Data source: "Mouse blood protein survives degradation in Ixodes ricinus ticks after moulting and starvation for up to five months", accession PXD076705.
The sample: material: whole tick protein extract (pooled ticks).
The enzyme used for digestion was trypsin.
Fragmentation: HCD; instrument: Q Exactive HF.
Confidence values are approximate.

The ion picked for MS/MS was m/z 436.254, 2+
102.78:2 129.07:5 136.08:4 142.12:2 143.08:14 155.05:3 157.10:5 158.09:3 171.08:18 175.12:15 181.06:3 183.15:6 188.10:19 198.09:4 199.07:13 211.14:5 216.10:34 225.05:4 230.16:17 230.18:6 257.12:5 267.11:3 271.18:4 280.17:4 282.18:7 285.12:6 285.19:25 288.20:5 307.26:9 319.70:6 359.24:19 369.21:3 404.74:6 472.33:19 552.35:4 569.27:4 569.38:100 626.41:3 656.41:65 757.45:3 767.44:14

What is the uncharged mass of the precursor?
870.493 Da = 2 × (m/z − 1.00728).

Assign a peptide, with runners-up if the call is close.
NTSPLAIR (prob. 0.99)

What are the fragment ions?
569.38 -> y5+, 656.41 -> y6+, 216.10 -> b2+, 285.19 -> y5++, 472.33 -> y4+, 359.24 -> y3+, 188.10 -> a2+, 175.12 -> y1+, 199.07 -> b2-NH3+, 282.18 -> int. PLA, 285.12 -> b3-H2O+, 183.15 -> int. PL-CO, 319.70 -> y6-H2O++, 211.14 -> int. PL, 288.20 -> y2+, 552.35 -> y5-NH3+, 271.18 -> y2-NH3+, 198.09 -> b2-H2O+, 757.45 -> y7+, 158.09 -> y1-NH3+, 369.21 -> int. SPLA